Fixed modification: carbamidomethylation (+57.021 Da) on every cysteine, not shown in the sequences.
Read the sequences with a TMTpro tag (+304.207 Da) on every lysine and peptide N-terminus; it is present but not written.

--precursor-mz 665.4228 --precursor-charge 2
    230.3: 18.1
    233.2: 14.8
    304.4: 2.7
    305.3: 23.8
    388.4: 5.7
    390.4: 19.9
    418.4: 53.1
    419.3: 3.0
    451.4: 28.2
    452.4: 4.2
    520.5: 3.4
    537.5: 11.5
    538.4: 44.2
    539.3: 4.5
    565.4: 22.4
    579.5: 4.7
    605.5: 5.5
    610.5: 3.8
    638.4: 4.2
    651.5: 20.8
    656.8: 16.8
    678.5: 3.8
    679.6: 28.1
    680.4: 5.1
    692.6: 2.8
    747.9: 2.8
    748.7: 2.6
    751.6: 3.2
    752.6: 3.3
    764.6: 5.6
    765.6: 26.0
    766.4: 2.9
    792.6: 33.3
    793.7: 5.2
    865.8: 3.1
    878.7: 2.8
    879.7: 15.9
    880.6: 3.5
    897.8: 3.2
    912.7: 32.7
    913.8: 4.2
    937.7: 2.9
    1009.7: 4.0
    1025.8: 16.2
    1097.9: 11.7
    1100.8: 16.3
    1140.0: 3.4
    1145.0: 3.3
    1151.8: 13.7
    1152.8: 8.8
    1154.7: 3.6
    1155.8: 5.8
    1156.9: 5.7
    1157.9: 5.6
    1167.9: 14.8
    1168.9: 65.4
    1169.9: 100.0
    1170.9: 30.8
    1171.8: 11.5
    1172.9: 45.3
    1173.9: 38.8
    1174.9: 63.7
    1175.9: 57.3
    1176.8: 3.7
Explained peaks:
ion	m/z
y_1	451.4
b_1	452.4
a_2	537.5
y_2	538.4
y_2 13C	539.3
b_2	565.4
prec-H2O++	656.8
b_3	678.5
a_5	764.6
y_5	765.6
y_5 13C	766.4
b_5	792.6
b_5 13C	793.7
y_6	878.7
b_6	879.7
b_6 13C	880.6
Best hit: FLLGGSK
Conf.: high
PTMs: only the fixed ones
Chemical formula: C50[13C]14H106N10[15N]4O15
Matched intensity: 22%
Cleavages seen: 5 of 6
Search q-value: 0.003
From protein: Granule associated Rac and RHOG effector protein 1 (GARRE1, O15063)
Protein positions: 17-23
Species: Homo sapiens
Order not shown by the fragments: none

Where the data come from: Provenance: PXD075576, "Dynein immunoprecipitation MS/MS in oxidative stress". Organism: Homo sapiens. The study examines how oxidative stress triggers dynein-driven perinuclear clustering of organelles and whether this changes dynein's protein interactions. Dynein was immunoprecipitated from human cells under oxidative stress and control conditions, and co-precipitated proteins were quantified by TMT multiplexing. Digestion protease: trypsin. Tandem mass spectra were obtained on Orbitrap Eclipse by means of HCD fragmentation. MS2 resolution: low (0.5 m/z tolerance).